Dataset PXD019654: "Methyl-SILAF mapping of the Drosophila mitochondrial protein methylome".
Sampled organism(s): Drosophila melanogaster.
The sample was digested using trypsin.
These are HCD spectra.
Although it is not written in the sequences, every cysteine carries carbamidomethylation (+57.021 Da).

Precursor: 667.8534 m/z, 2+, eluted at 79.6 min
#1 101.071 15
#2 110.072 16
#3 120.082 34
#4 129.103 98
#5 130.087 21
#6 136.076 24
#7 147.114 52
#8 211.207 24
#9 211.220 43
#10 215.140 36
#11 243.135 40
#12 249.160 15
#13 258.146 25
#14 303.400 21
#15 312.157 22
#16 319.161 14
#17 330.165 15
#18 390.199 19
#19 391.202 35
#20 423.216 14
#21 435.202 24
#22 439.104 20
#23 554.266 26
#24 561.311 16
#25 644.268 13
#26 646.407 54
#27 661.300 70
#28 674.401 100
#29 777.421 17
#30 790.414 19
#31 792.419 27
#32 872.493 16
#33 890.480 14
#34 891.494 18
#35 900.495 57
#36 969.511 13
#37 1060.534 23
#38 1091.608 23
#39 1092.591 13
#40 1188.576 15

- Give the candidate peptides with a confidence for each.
  1. FRGLSIPECQK | almost certain

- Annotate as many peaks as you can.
  imm(Q) 101.071, imm(F) 120.082, y1-18 129.103, y1-17 130.087, y1 147.114, y2-17 258.146, y3 435.202, b5 561.311, y5-17 644.268, a6 646.407, y5 661.300, b6 674.401, b8 900.495, b9 1060.534, b10 1188.576

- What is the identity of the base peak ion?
  The ion at m/z 674.401 is b6, corresponding to the first 6 residues (FRGLSI), charge 1+.